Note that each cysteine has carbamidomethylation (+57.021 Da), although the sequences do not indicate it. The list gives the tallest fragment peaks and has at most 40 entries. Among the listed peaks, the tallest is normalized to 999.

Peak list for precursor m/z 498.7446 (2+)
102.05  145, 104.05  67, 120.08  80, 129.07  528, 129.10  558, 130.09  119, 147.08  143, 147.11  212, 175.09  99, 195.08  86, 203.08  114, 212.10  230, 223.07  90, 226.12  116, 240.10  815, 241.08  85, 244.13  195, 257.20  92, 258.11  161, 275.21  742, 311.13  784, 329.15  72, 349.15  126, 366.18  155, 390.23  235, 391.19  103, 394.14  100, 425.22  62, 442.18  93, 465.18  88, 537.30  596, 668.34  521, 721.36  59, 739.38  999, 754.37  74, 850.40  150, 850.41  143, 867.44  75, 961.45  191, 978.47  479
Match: EQAMFDKK
How sure: very strong
Elemental formula: C43H69N11O14S; Theoretical neutral mass: 995.4746 Da; Mass error: +0.0 ppm; Intensity explained: 74%; Observed mass: 995.475 Da
Ion assignments:
- y1, 147.11
- y2, 275.21
- y3, 390.23
- y4, 537.30
- y5, 668.34
- y6, 739.38
- y7, 867.44
- b2, 258.11
- b3, 329.15
- y1-H2O, 129.10
- y1-NH3, 130.09
- y2-H2O, 257.20
- y6-H2O, 721.36
- y7-NH3, 850.41
- y7-H2O^2+, 425.22
- b2-H2O, 240.10
- b3-H2O, 311.13
- b4-H2O, 442.18
- a1, 102.05
- internal AM-CO, 175.09
- internal AM, 203.08
- internal DK, 244.13
- internal MFD, 394.14
- internal AMFD, 465.18
- imm(M), 104.05
- imm(F), 120.08

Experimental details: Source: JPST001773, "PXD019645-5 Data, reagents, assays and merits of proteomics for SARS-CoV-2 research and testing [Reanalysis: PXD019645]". Digest: trypsin. The data come from Orbitrap Fusion Lumos.